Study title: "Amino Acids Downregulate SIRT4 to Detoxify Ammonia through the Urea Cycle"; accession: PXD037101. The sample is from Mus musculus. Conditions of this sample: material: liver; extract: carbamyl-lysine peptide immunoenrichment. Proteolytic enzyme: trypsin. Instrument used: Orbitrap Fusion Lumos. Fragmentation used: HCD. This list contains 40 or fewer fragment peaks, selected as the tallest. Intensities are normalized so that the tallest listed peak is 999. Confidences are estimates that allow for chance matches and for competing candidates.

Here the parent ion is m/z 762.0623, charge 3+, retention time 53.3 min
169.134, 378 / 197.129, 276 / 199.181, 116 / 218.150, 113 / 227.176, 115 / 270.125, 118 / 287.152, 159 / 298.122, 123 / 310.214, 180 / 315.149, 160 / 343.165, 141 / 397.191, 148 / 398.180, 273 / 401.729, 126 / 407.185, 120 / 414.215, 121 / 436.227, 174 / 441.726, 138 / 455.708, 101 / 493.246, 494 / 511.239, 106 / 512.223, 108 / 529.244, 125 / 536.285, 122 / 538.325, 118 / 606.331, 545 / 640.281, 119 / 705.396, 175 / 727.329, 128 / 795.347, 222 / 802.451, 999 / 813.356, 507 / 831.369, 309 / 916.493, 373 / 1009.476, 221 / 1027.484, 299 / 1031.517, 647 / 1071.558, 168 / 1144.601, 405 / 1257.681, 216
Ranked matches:
1. QWVDQSSPVLLDNPVLGSMAK (99%)
Mods: none; Calculated monoisotopic mass: 2283.1569 Da; Mass error: +3.6 ppm; Intensity explained: 85%; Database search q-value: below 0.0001; Precursor neutral mass: 2283.165 Da
Peak annotations: 802.451 y8 | 1031.517 y10 | 606.331 y6 | 813.356 b7-H2O | 493.246 y5 | 1144.601 y11 | 169.134 int(PV-CO) | 916.493 y9 | 831.369 b7 | 1027.484 b9 | 197.129 int(PV) | 1009.476 b9-H2O | 1257.681 y12 | 310.214 int(PVL) | 705.396 y7 | 436.227 y4 | 315.149 b2 | 287.152 a2 | 397.191 b3-NH3 | 343.165 int(VDQ) | 401.729 y8++ | 529.244 b4 | 298.122 b2-NH3 | 414.215 b3 | 640.281 b5-NH3 | 538.325 int(PVLLD) | 199.181 int(LL-CO) | 227.176 int(LL) | 218.150 y2 | 512.223 b4-NH3 | 511.239 b4-H2O